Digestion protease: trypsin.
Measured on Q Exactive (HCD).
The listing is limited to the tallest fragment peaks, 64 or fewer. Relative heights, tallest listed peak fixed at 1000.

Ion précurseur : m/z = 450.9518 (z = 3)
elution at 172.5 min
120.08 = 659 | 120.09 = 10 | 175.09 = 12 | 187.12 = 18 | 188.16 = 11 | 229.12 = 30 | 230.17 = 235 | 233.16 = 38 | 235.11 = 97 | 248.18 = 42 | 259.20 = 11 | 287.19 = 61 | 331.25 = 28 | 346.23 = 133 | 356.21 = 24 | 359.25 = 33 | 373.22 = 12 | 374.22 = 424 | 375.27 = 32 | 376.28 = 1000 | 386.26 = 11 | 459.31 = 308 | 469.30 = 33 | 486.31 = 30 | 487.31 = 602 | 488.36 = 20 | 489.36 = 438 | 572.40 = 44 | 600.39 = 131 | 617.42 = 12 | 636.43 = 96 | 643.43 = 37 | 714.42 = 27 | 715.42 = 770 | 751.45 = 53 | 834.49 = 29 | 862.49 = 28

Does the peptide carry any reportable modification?
Yes. The peptide carries the following: a TMT 6/10/11-plex tag on the N-terminus and a TMT 6/10/11-plex tag on K8.

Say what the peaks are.
376.28 is y1+, 489.36 is y2+, 636.43 is y3+, 751.45 is y4+, 287.19 is b1+, 374.22 is b2+, 487.31 is b3+, 600.39 is b4+, 715.42 is b5+, 862.49 is b6+, 359.25 is y1-NH3+, 356.21 is b2-H2O+, 469.30 is b3-H2O+, 259.20 is a1+, 346.23 is a2+, 459.31 is a3+, 572.40 is a4+, 834.49 is a6+, 229.12 is int. LD, 120.08 is immonium F, 230.17 is tag ion

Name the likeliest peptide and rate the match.
[TMT6plex]-GSLLDFLK[TMT6plex] (99%)

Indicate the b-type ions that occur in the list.
b1, b2, b3, b4, b5 and b6.